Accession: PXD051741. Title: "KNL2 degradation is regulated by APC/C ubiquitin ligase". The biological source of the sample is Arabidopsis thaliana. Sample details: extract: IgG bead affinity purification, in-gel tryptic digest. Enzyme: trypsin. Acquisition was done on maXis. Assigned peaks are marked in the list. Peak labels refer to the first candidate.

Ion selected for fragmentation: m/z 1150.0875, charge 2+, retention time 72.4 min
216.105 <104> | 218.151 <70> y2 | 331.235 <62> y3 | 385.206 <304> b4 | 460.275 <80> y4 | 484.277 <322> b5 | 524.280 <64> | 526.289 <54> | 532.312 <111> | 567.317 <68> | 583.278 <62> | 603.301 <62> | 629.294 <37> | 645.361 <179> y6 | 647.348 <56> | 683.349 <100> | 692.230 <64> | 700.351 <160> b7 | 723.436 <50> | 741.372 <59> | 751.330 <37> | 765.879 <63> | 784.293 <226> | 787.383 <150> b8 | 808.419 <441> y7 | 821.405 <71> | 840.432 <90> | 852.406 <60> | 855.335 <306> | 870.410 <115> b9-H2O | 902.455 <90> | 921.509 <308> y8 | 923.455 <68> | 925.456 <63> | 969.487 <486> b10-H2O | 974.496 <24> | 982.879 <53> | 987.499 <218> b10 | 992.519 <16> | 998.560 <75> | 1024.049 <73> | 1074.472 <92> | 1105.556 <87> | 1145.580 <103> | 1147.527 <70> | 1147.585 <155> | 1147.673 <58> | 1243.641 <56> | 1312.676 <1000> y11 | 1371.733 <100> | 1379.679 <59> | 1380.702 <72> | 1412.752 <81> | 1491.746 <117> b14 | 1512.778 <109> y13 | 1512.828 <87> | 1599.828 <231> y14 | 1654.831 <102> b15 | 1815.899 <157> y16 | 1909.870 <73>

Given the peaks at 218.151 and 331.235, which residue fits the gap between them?
That is a gap of 113.084, so it matches leucine or isoleucine (L/I) (residue mass 113.084).

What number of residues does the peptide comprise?
The peptide has 21 residues.

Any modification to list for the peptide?
No, none.

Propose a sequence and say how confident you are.
GVEVVSESTVYDLIYNAELAK, very high, 99%